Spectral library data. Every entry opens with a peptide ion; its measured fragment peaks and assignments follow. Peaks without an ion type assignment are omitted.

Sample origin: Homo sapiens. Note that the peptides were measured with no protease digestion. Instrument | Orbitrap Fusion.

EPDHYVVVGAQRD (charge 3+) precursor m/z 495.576
101.07 <265> immonium Q; 136.08 <235> immonium Y; 290.15 <141> y2; 401.18 <254> y3-NH3; 413.23 <293> int(GAQR); 418.20 <840> y3;
461.18 <1553> b4-H2O; 479.19 <116> b4; 489.24 <1047> y4; 529.24 <123> y5-NH3; 546.26 <9999> y5; 624.24 <4729> b5-H2O;
628.30 <111> y6-NH3; 642.25 <434> b5; 645.33 <5234> y6; 711.34 <142> int(PDHYVV); 723.31 <6557> b6-H2O; 741.32 <1310> b6;
744.40 <988> y7; 822.38 <3388> b7-H2O; 840.39 <1001> b7
How sure: almost certain, 99%

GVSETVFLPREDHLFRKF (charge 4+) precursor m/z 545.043
129.10 <1778> a2; 157.10 <438> b2; 189.09 <275> int(SE-CO); 217.08 <398> int(SE); 244.13 <102> b3; 300.12 <185> int(SET-H2O);
318.13 <305> int(SET); 424.25 <102> y6^2; 535.63 <193> y12^3; 597.35 <109> y4; 664.35 <236> y10-NH3^2; 794.43 <113> y12-NH3^2;
843.47 <125> y13-H2O^2; 847.49 <712> y6; 958.50 <457> y15-H2O^2; 1344.71 <2524> y10; 1439.79 <590> y11-H2O; 1457.80 <1567> y11;
1604.87 <9999> y12; 1703.94 <2610> y13; 1804.98 <4946> y14
How sure: almost certain, 99%